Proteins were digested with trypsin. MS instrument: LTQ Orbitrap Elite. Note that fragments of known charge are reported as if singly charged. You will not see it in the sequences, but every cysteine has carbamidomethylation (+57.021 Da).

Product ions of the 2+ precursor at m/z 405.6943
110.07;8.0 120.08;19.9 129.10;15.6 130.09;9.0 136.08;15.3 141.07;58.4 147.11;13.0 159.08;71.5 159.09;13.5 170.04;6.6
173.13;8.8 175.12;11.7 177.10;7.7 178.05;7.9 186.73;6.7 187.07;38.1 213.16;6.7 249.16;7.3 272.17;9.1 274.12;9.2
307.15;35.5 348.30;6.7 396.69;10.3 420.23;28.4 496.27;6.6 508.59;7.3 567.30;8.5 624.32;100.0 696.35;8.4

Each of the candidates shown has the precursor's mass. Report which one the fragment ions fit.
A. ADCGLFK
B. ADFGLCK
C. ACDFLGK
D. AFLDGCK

Select B (ADFGLCK). Matched fragment ions of the b and y series: 3 for A, 5 for B, 1 for C and 2 for D.

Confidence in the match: very likely, 90%
Peaks accounted for: y5 624.32, a2 159.08, b2 187.07, y2 307.15, y3 420.23, imm F 120.08, y1-H2O 129.10, y1 147.11, parent-H2O^2+ 396.69, int(LC) 274.12, y1-NH3 130.09